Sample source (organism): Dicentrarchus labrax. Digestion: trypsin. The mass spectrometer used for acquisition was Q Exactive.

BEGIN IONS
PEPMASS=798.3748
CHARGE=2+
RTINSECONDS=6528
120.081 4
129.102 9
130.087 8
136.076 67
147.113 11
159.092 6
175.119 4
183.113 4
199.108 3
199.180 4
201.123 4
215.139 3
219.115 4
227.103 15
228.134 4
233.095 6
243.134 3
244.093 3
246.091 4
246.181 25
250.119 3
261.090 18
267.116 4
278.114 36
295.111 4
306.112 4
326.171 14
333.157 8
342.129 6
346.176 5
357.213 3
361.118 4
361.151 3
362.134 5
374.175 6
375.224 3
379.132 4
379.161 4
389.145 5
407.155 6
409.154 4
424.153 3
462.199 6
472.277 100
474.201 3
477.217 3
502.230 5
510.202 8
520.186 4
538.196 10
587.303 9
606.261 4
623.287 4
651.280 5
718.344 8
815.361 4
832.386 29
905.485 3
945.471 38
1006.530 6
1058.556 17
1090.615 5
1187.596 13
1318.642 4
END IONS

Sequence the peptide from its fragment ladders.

With a charge of 2+, the precursor at m/z 798.3748 amounts to 1594.735 Da as a neutral molecule.

The y series goes from the C-terminus, and its starting value is water plus a proton (19.018):
y1 147.113: +128.095 = K
y2 246.181: +99.068 = V
y3 375.224: +129.043 = E
y4 472.277: +97.053 = P
y5 587.303: +115.026 = D
y6 718.344: +131.041 = M
y7 832.386: +114.042 = N
y8 945.471: +113.085 = L/I
y9 1058.556: +113.085 = L/I
y10 1187.596: +129.040 = E
y11 1318.642: +131.046 = M
Subtract the last y ion from the whole peptide (MH+): 277.10 = a gap that could be N + Y

Stepping through the b ions from the N-terminus, beginning from a proton (1.007):
b? 278.114: +277.107 = a gap that could be N + Y
b? 409.154: +131.040 = M
b? 538.196: +129.042 = E
b? 651.280: +113.084 = L/I

Sequence with mass gaps: [gap 277.107]MELLNMDPEVK. Each L may be isoleucine.

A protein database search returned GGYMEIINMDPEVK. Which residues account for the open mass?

The gap of 277.107 is GGY, calculated 277.106.
Total: 1594.737 Da calculated, 1594.735 Da from the precursor.

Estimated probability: 0.99
Annotated peaks: 129.102 y1-H2O, 130.087 y1-NH3, 136.076 imm Y, 147.113 y1, 199.108 PE-CO internal, 215.139 EI-CO internal, 227.103 PE internal, 228.134 IN internal, 233.095 ME-CO internal, 243.134 EI internal, 246.091 NM internal, 246.181 y2, 250.119 a3, 261.090 ME internal, 267.116 YM-CO internal, 278.114 b3, 295.111 YM internal, 326.171 PEV internal, 342.129 DPE internal, 357.213 y3-H2O, 361.118 NMD internal, 374.175 MEI internal, 375.224 y3, 409.154 b4, 424.153 YME internal, 472.277 y4, 474.201 INMD internal, 510.202 a5, 520.186 b5-H2O, 538.196 b5, 587.303 y5, 623.287 a6, 651.280 b6, 718.344 y6, 815.361 y7-NH3, 832.386 y7, 945.471 y8, 1058.556 y9, 1187.596 y10, 1318.642 y11